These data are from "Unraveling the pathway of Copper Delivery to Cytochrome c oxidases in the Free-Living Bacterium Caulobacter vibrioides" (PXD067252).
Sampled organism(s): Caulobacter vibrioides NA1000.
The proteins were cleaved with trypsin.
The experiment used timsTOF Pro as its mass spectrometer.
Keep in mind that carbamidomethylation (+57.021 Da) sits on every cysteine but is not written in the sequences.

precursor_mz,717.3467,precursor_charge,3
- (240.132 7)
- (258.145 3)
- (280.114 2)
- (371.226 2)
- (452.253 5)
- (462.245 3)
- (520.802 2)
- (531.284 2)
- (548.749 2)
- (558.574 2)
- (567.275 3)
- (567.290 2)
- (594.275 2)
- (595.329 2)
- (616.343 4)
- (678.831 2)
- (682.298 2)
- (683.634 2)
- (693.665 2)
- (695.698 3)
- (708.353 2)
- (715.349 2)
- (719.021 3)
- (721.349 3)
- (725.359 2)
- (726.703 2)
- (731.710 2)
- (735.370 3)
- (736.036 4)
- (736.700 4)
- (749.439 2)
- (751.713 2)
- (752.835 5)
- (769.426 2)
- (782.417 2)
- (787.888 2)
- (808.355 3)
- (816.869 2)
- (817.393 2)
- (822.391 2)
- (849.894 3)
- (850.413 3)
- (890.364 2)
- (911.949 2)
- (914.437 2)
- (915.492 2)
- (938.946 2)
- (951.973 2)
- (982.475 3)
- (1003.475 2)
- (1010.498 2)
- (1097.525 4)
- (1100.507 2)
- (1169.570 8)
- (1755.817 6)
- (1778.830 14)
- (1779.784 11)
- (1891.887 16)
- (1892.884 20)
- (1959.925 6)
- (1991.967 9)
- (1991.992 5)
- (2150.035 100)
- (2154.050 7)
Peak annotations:
452.253,y4
567.275,y5 +N(deam)
682.298,y6 +D
548.749,y9++ +DWI
752.835,y12++ +HRD
816.869,y13++ +Q
1779.784,y14 +F
1892.884,y15 +L
1991.967,y16 +V
693.665,y17+++ +S
258.145,b3 +ASV
371.226,b4 +L
1169.570,b10
849.894,b14++
1755.817,b15 +G
808.355,y13-NH3++
240.132,b3-H2O
2150.035,precursor
Likeliest peptide: ASVLFQHRDDWIDN(deam)GFTK - 99%
Chemical formula: C97H140N26O30
Error: -2.1 ppm
Matched intensity: 58%
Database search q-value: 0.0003
Source protein: TonB-dependent receptor (CCNA_02048, A0A0H3C9P0)
Neutral mass: 2149.018 Da